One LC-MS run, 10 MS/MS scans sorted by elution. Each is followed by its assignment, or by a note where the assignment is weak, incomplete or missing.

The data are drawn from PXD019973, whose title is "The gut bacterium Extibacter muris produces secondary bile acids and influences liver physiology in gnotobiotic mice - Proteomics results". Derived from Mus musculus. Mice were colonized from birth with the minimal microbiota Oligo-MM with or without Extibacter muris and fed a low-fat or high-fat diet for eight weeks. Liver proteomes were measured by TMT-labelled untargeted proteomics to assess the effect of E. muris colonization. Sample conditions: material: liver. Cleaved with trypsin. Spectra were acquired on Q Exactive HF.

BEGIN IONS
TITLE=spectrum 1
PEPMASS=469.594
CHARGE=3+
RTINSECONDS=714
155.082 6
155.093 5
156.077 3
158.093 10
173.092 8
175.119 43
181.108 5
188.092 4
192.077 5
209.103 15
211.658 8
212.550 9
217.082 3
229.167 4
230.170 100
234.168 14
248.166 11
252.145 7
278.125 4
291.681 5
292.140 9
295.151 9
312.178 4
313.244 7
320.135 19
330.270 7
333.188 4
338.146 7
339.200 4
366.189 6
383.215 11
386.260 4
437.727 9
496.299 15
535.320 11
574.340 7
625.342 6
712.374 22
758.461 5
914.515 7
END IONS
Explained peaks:
175.119 → y1
312.178 → y2
383.215 → y3
496.299 → y4
625.342 → y5
712.374 → y6
535.320 → y7++
338.146 → b3
158.093 → y1-NH3
295.151 → y2-NH3
366.189 → y3-NH3
320.135 → b3-H2O
339.200 → b4-H2O++
173.092 → a2
574.340 → K(+229.16)SE internal
230.170 → whole tag
Rank 1: EAHK(+229.16)SEIAHR
Probability: 99%
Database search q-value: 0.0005; Organism: Mus musculus

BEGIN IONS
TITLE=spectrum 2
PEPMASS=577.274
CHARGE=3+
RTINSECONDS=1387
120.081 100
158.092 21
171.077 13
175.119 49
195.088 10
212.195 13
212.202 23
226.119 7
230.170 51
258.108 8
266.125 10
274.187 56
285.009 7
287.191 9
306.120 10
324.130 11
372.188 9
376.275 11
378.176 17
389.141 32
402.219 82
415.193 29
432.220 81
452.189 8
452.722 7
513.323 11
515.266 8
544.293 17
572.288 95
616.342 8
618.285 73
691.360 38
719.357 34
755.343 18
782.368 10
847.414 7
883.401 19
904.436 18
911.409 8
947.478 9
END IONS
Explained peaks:
175.119 → y1
432.220 → y4
618.285 → y6
755.343 → y7
378.176 → y7++
883.401 → y9
287.191 → b1
402.219 → b2
515.266 → b3
572.288 → b4
719.357 → b5
847.414 → b6
904.436 → b7
158.092 → y1-NH3
415.193 → y4-NH3
544.293 → a4
691.360 → a5
171.077 → P(+15.99)G internal
195.088 → HG internal
258.108 → P(+15.99)GS internal
266.125 → GAH internal
306.120 → HGE-H2O internal
324.130 → HGE internal
120.081 → imm. F
230.170 → whole tag
Rank 1: (+229.16)-GDP(+15.99)GFQGAHGEP(+15.99)GSR
Probability: 75%

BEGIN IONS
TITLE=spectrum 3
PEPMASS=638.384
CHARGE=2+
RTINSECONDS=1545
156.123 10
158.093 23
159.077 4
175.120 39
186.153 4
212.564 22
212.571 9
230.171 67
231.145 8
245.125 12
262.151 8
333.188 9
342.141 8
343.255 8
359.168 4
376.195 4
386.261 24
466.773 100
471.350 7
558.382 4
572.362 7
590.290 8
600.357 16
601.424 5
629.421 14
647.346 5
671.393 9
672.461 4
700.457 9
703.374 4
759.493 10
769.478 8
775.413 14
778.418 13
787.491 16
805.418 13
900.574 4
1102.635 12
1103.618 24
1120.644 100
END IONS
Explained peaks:
175.120 → y1
262.151 → y2
376.195 → y3
647.346 → y6
805.418 → y8
471.350 → b2
558.382 → b3
629.421 → b4
700.457 → b5
787.491 → b6
900.574 → b7
158.093 → y1-NH3
245.125 → y2-NH3
359.168 → y3-NH3
769.478 → b6-H2O
601.424 → a4
672.461 → a5
759.493 → a6
230.171 → whole tag
Rank 1: LK(+229.16)SAASLNSR
Probability: 99%
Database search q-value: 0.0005; Organism: Bos taurus

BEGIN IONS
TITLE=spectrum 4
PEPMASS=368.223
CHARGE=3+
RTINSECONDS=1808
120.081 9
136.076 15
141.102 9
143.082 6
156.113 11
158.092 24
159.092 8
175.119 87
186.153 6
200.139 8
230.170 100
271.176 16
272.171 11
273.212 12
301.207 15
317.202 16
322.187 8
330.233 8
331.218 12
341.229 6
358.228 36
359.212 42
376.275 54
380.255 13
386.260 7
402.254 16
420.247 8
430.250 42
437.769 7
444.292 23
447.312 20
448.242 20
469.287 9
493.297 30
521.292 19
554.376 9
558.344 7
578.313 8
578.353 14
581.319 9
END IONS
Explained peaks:
175.119 → y1
444.292 → y4
301.207 → b1
358.228 → b2
521.292 → b3
158.092 → y1-NH3
271.176 → y2-NH3
273.212 → a1
330.233 → a2
493.297 → a3
136.076 → imm. Y
230.170 → whole tag
Rank 1: (+229.16)-AGYHGVLR at M+1
Probability: 90%
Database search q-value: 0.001; Organism: Mus musculus

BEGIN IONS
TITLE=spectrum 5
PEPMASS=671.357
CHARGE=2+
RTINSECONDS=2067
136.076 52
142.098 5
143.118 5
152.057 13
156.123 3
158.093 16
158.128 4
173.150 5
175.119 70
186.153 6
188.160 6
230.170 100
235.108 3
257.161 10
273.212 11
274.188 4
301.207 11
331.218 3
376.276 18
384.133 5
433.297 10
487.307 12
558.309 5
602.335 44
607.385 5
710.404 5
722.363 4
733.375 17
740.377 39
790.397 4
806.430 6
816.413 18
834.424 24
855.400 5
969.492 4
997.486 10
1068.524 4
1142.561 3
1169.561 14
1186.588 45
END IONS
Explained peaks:
175.119 → y1
274.188 → y2
740.377 → y6
855.400 → y7
487.307 → b2
602.335 → b3
733.375 → b4
834.424 → b5
997.486 → b6
1068.524 → b7
158.093 → y1-NH3
257.161 → y2-NH3
722.363 → y6-H2O
816.413 → b5-H2O
806.430 → a5
969.492 → a6
235.108 → YA internal
136.076 → imm. Y
230.170 → whole tag
Rank 1: K(+229.16)EDMTYAVR
Probability: 60%
Lower-ranked matches: (+229.16)-KEDMTYAVR, probability 30%
The site of the modification is ambiguous.
Organism: Mus musculus

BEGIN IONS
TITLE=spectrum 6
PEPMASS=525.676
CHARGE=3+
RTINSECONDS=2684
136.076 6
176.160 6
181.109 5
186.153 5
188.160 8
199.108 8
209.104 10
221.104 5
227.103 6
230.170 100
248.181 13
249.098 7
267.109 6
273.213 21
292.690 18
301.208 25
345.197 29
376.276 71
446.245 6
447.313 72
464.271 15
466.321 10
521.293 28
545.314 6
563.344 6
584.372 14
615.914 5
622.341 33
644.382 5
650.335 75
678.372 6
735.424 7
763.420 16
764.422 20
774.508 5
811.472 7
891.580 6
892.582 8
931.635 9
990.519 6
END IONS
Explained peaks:
376.276 → y1
931.635 → y4
466.321 → y4++
615.914 → y7++
345.197 → b1
446.245 → b2
545.314 → b3
644.382 → b4
230.170 → whole tag
Rank 1: (+229.16)-N(+0.98)TVVPTK(+229.16)K(+229.16)
Probability: 99%
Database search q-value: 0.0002; Organism: Mus musculus

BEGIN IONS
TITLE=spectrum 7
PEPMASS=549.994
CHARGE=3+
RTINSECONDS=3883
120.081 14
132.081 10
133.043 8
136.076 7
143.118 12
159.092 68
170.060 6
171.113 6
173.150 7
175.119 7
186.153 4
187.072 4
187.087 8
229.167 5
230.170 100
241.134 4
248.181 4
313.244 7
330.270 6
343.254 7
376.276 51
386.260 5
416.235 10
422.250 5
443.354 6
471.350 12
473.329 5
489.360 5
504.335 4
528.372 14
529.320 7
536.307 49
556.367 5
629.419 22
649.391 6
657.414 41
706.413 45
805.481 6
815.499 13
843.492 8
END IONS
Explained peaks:
376.276 → y1
536.307 → y2
649.391 → y3
706.413 → y4
805.481 → y5
471.350 → b2
528.372 → b3
657.414 → b4
843.492 → b5
422.250 → b5++
330.270 → a1
443.354 → a2
629.419 → a4
815.499 → a5
143.118 → LG-CO internal
171.113 → LG internal
187.072 → GE internal
133.043 → imm. C(cam)
159.092 → imm. W
230.170 → whole tag
Rank 1: K(+229.16)LGEWVGLC(+57.02)K(+229.16)
Probability: 95%
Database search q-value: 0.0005; Organism: Mus musculus

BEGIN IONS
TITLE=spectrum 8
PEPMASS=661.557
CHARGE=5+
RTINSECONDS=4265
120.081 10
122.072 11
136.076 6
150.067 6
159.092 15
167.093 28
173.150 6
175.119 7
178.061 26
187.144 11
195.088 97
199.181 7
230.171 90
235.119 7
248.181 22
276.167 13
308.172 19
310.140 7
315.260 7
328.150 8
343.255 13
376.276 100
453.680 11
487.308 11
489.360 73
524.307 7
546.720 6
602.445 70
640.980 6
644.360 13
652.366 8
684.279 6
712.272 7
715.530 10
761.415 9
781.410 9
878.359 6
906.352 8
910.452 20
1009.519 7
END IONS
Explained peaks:
376.276 → y1
489.360 → y2
602.445 → y3
715.530 → y4
195.088 → b2
308.172 → b3
712.272 → b6
906.352 → b8
453.680 → b8++
546.720 → b9++
640.980 → b14+++
167.093 → a2
684.279 → a6
878.359 → a8
310.140 → PTE-H2O internal
328.150 → PTE internal
487.308 → EK(+229.16) internal
159.092 → imm. W
230.171 → whole tag
Rank 1: GHIEDC(+57.02)GHWTQIEK(+229.16)PTEVNQILIK(+229.16)
Probability: 90%
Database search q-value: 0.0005; Organism: Mus musculus

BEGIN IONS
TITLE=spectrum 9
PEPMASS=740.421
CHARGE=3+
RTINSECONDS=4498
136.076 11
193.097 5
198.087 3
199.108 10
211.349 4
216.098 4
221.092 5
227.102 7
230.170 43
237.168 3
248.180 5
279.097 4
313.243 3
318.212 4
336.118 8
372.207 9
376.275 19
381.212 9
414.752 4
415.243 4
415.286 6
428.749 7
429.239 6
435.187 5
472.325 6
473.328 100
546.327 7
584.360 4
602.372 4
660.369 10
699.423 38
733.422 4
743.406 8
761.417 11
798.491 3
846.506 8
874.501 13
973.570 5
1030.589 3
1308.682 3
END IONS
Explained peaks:
376.275 → y1
473.328 → y2
237.168 → y2++
602.372 → y3
699.423 → y4
798.491 → y5
415.286 → b2
546.327 → b3
660.369 → b4
761.417 → b5
381.212 → b5++
874.501 → b6
973.570 → b7
1030.589 → b8
1308.682 → b10
584.360 → y3-H2O
743.406 → b5-H2O
372.207 → b5-H2O++
428.749 → b6-H2O++
429.239 → b6-NH3++
733.422 → a5
846.506 → a6
193.097 → GY-CO internal
198.087 → NT-H2O internal
199.108 → PE-CO internal
216.098 → NT internal
221.092 → GY internal
227.102 → PE internal
279.097 → YD internal
336.118 → GYD internal
435.187 → VGYD internal
136.076 → imm. Y
230.170 → whole tag
Rank 1: K(+229.16)GMNTLVGYDLVPEPK(+229.16)
Probability: 90%
Lower-ranked matches: (+229.16)-KGMNTLVGYDLVPEPK(+229.16), probability 5%
The site of the modification is ambiguous.
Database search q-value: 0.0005; Organism: Mus musculus

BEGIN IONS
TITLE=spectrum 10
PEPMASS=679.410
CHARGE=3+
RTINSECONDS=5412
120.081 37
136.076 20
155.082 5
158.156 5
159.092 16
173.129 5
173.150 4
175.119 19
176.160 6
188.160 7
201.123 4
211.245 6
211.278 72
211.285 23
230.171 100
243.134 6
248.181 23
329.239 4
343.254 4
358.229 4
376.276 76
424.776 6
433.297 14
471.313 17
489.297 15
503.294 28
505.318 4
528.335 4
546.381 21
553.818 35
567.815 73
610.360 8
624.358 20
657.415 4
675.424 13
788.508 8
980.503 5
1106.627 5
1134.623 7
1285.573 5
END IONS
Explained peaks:
376.276 → y1
546.381 → y3
675.424 → y4
788.508 → y5
503.294 → b5++
1134.623 → b6
567.815 → b6++
624.358 → b7++
657.415 → y4-H2O
1106.627 → a6
230.171 → whole tag
Rank 1: (+229.16)-GK(+229.16)TMEEILEGLK(+229.16) at M+1
Probability: 99%
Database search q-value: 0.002; Organism: Mus musculus